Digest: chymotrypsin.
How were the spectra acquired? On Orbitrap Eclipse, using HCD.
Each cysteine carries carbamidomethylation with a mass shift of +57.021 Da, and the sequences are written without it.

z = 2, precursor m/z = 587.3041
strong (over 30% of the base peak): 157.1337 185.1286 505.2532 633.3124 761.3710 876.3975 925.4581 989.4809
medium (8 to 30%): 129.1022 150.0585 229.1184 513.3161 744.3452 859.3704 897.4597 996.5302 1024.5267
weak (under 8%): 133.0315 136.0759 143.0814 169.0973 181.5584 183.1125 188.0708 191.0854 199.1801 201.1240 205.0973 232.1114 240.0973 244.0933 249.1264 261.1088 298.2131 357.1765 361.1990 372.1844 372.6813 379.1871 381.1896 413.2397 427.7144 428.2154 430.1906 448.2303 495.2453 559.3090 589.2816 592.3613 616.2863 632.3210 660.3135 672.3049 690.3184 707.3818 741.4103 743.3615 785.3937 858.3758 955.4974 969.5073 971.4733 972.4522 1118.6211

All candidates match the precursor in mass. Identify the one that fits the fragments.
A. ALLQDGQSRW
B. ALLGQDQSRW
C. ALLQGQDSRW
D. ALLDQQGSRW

Answer: D (ALLDQQGSRW). Ion matches (b and y): 10 for A, 9 for B, 9 for C and 14 for D.

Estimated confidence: confident
Peak identities: y7 (876.3975), y8 (989.4809), a2 (157.1337), b2 (185.1286), y6 (761.3710), y4 (505.2532), y5 (633.3124), y6-NH3 (744.3452), int(LD) (229.1184), y7-NH3 (859.3704), int(LD-CO) (201.1240), y3 (448.2303), b3 (298.2131), y8-NH3 (972.4522), y5-NH3 (616.2863), y6-H2O²⁺ (372.1844), int(DQ) (244.0933), int(LDQ) (357.1765), b4 (413.2397), y8-H2O (971.4733), y6²⁺ (381.1896), y1 (205.0973), y2 (361.1990), y6-H2O (743.3615), y8²⁺ (495.2453), b9 (969.5073), y7-NH3²⁺ (430.1906)